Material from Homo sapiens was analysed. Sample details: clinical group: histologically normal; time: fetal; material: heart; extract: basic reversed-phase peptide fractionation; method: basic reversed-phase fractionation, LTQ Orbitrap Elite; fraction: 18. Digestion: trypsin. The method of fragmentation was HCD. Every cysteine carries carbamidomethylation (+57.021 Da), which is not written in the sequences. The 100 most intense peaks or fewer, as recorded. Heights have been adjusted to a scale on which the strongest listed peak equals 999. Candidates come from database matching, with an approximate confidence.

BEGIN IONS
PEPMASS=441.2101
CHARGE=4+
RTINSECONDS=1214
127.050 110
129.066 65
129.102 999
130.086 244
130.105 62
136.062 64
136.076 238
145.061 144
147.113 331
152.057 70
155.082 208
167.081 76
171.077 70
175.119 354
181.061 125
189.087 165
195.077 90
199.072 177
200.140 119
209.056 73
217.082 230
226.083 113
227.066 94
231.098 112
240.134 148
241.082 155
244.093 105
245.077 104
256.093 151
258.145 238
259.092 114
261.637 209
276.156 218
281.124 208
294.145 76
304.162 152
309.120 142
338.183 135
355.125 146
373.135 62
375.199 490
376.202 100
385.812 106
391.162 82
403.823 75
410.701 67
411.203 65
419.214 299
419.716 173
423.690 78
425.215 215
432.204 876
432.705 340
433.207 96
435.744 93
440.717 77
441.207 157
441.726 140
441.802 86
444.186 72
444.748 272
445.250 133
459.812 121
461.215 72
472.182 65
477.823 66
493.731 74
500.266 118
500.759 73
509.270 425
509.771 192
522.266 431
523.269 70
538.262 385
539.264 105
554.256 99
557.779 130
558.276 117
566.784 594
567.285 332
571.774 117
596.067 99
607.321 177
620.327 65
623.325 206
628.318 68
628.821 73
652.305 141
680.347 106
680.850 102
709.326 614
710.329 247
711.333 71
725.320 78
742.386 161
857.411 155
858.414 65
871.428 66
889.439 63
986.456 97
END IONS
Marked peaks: 147.113 = y1 | 276.156 = y2 | 444.748 = y7++ | 509.270 = y8++ | 566.784 = y9++ | 623.325 = y10++ | 680.347 = y11++ | 145.061 = b2 | 129.102 = y1-H2O | 130.086 = y1-NH3 | 258.145 = y2-H2O | 435.744 = y7-H2O++ | 500.266 = y8-H2O++ | 500.759 = y8-NH3++ | 557.779 = y9-H2O++ | 127.050 = b2-H2O | 256.093 = b3-H2O | 355.125 = internal EEN-H2O | 373.135 = internal EEN | 130.105 = y1-H2O isotope | 445.250 = y7++ isotope | 509.771 = y8++ isotope | 558.276 = y9-H2O++ isotope | 567.285 = y9++ isotope | 680.850 = y11++ isotope
Top hit: GSEENLDEAREQKEK
Confidence in the match: 99%
Runners-up: n/a
Chemical formula: C70H116N22O31; Precursor error: -3.6 ppm; Backbone bonds with an ion: 8 of 14; Source protein: Alpha-adducin (ADD1, P35611); Protein positions: 585-599; Observed mass: 1760.811 Da